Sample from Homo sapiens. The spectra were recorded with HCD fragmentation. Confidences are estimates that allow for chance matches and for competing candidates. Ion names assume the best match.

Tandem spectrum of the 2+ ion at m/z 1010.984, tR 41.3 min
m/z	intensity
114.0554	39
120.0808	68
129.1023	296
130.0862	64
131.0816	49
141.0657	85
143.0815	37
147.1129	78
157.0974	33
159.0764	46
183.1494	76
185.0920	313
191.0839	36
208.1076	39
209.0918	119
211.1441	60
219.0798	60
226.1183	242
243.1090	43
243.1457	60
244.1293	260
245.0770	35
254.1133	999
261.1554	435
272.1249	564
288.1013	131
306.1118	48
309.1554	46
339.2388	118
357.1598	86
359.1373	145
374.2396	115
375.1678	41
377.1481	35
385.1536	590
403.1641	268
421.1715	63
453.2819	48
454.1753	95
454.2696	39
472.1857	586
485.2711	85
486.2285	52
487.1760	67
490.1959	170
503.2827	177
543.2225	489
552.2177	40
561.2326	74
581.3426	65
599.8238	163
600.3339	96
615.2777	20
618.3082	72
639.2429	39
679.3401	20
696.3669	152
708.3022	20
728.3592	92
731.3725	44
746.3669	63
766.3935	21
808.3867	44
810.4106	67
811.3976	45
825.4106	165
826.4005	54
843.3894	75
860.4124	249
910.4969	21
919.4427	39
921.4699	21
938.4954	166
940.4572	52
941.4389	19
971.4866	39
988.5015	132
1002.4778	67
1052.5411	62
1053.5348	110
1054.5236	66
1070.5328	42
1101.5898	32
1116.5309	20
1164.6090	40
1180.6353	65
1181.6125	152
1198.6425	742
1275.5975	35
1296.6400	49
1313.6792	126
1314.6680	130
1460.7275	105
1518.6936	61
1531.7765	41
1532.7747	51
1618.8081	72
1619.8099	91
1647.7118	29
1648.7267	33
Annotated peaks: b1 = 114.0554, immonium F = 120.0808, y1-H2O = 129.1023, y1-NH3 = 130.0862, internal AS-CO = 131.0816, internal AS-H2O = 141.0657, y1 = 147.1129, a2 = 157.0974, internal AS = 159.0764, internal PL-CO = 183.1494, b2 = 185.0920, internal SM-CO = 191.0839, internal PL = 211.1441, internal SM = 219.0798, internal NQ = 243.1090, y2-H2O = 243.1457, a3 = 244.1293, internal DE = 245.0770, b3-H2O = 254.1133, y2 = 261.1554, b3 = 272.1249, internal SMS-H2O = 288.1013, internal SMS = 306.1118, internal PLK = 339.2388, y3 = 374.2396, a4 = 375.1678, internal ASMS = 377.1481, b4-H2O = 385.1536, b4 = 403.1641, internal SAFD = 421.1715, internal PLKN = 453.2819, internal DPLK = 454.2696, b5-H2O = 472.1857, y4-H2O = 485.2711, internal KNQD = 486.2285, internal NQDE = 487.1760, b5 = 490.1959, y4 = 503.2827, b6-H2O = 543.2225, b6 = 561.2326, internal PLKNQ = 581.3426, y10²⁺ = 599.8238, y5 = 618.3082, internal PLKNQD = 696.3669, b7 = 708.3022, y6-H2O = 728.3592, y6 = 746.3669, y13²⁺ = 766.3935, y7-NH3 = 843.3894, y7 = 860.4124, y8-NH3 = 971.4866, y8 = 988.5015, p-NH3²⁺ = 1002.4778, y9 = 1101.5898, y10-H2O = 1180.6353, y10-NH3 = 1181.6125, y10 = 1198.6425, b12 = 1275.5975, y11-NH3 = 1296.6400, y11 = 1313.6792, y12 = 1460.7275, b14 = 1518.6936, y13 = 1531.7765, y13 M+1 = 1532.7747, y14 = 1618.8081, y14 M+1 = 1619.8099
Sequence: [+42.0106]-AASMSAFDPLKNQDEINK
How sure: firm, 99%
Close rivals: none
Mods: acetylation on the N-terminus
Molecular formula: C86H137N23O31S
Matched intensity: 81%
Bond coverage: 17 of 17
Protein match: Protein TFG (TFG, Q92734)
Position in protein: 162-179
Taxon: Homo sapiens
Residues the ladder does not order: none